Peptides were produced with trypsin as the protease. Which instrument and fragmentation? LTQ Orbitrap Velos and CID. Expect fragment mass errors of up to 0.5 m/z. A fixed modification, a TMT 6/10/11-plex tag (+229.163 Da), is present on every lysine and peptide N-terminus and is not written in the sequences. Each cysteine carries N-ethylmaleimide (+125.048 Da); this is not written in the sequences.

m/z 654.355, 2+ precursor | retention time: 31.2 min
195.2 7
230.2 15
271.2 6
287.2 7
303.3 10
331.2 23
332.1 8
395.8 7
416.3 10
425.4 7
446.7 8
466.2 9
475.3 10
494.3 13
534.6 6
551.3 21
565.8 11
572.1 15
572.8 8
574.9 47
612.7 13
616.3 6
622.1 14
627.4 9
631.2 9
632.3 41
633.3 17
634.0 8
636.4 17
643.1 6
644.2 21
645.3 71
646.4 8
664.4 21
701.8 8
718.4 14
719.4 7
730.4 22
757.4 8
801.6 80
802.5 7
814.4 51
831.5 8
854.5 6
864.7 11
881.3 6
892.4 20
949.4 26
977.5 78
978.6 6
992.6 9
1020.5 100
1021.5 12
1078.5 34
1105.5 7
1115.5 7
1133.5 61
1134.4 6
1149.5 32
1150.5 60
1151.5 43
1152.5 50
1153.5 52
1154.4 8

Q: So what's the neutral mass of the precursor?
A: Neutral mass = 2 × (m/z − 1.00728) = 1306.695 Da.

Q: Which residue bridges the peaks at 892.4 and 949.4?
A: They sit 57.0 apart, and that matches glycine (G) (residue mass 57.0).

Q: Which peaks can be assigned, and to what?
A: y4 at 416.3, y5 +C at 644.2, y6 +I at 757.4, y7 +G at 814.4, y8 +Y at 977.5, b1 +T at 331.2, b2 +Y at 494.3, b3 +G at 551.3, b4 +I at 664.4, b5 +C at 892.4, b6 +G at 949.4, b7 +A at 1020.5, b8 +I at 1133.5, y2-17 at 271.2, b8-18 at 1115.5, a1 at 303.3, a2 at 466.2, a4 at 636.4, a8 at 1105.5, prec-18^2 at 645.3, y8 iso1 at 978.6, b7 iso1 at 1021.5, b8 iso1 at 1134.4

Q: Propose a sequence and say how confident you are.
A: TYGICGAIR 99%

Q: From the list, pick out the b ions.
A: b1, b2, b3, b4, b5, b6, b7 and b8.

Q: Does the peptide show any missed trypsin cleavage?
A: There are none.

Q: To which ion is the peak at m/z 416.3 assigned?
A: m/z 416.3 represents y4, namely the last 4 residues (GAIR), charge 1+.

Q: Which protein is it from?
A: Small ribosomal subunit protein eS21 (Rps21, Q9CQR2), residues 52 to 60 (other genes whose proteins hold it: 1).